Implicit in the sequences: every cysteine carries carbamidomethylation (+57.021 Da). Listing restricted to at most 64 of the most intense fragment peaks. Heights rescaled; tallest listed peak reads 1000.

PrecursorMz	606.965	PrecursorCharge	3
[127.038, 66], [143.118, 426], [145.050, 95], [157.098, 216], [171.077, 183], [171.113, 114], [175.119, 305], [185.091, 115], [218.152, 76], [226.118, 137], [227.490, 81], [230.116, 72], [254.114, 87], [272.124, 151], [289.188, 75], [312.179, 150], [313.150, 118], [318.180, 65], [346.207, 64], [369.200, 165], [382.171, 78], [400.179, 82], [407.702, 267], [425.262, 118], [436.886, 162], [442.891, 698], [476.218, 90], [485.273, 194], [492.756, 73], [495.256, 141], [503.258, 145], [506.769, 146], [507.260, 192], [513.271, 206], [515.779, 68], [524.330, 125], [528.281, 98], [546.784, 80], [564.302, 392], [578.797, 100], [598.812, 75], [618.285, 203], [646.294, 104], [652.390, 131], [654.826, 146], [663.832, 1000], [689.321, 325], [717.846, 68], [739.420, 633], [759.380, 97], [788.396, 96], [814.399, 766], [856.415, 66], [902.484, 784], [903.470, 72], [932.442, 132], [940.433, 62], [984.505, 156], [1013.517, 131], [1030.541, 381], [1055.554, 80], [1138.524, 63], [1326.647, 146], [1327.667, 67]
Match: KQCQTLQGSVADAEQR
Reliability: very likely, 90%
Theoretical neutral mass: 1817.8690 Da | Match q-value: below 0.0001 | Organism: Bos taurus | Observed mass: 1817.873 Da | Residues the ladder does not order: K1-T5, G8-S9, A13-Q15
Assignments: 175.119 is y1, 503.258 is y4, 618.285 is y5, 646.294 is b5, 689.321 is y6, 759.380 is b6, 788.396 is y7, 932.442 is y9

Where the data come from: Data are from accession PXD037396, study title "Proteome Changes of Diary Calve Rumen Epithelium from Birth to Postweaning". Organism of origin: Bos taurus. Sample details: strain: Holstein; material: rumen epithelium. The peptides result from digestion with trypsin. MS2 spectra: HCD, acquired on Q Exactive HF.